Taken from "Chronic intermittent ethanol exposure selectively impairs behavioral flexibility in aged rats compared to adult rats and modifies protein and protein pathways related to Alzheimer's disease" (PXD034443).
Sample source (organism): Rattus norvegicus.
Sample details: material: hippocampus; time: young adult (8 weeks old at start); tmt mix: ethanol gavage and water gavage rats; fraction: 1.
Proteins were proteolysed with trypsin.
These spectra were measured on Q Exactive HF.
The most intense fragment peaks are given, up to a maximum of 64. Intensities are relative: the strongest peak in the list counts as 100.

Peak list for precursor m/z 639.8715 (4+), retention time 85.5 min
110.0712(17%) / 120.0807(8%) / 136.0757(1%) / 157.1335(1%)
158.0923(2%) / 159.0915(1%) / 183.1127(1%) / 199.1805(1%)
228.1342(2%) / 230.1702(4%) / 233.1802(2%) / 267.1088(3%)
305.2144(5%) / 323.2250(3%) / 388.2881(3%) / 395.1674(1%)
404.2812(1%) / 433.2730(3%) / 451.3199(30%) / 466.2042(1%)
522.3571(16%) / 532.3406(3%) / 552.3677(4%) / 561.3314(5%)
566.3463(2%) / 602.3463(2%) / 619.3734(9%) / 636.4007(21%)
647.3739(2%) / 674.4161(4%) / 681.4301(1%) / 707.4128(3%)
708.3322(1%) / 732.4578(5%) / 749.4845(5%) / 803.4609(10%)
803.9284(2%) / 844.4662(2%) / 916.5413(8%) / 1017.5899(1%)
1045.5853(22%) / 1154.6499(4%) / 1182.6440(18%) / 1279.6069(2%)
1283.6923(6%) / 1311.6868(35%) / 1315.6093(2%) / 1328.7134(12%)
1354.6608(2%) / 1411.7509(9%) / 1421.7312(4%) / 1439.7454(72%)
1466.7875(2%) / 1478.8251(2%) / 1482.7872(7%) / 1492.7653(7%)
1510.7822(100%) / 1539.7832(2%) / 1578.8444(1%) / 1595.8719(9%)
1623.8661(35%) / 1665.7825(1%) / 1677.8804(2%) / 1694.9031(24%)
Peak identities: y1 +K[TMTpro] 451.3199 | y2 +A 522.3571 | y3 +N 636.4007 | y4 +L 749.4845 | b1 +[TMTpro]-Q 433.2730 | b2 +Q 561.3314 | b3 +L 674.4161 | b4 +E 803.4609 | b5 +L 916.5413 | b6 +E 1045.5853 | b7 +H 1182.6440 | b8 +E 1311.6868 | b9 +Q 1439.7454 | b10 +A 1510.7822 | b11 +L 1623.8661 | b12 +A 1694.9031 | y3-NH3 619.3734 | y4-NH3 732.4578 | b9-H2O 1421.7312 | b10-H2O 1492.7653 | b11-NH3++ 803.9284 | b12-NH3 1677.8804 | a6 1017.5899 | a7 1154.6499 | a8 1283.6923 | a9 1411.7509 | a10 1482.7872 | a11 1595.8719 | LN internal 228.1342 | EH internal 267.1088 | HEQ internal 395.1674 | HEQA internal 466.2042 | H immonium 110.0712 | intact tag 305.2144
Matches:
* [TMTpro]-QQLELEHEQALAILNAK[TMTpro]: near certain
Elemental formula: C101[13C]14H192N26[15N]4O34
Calculated monoisotopic mass: 2555.4568 Da
Cleavages seen: 16 of 16
From protein: RIMS-binding protein 2 (Rimbp2, Q9JIR1)
Protein positions: 9-25
Precursor neutral mass: 2555.457 Da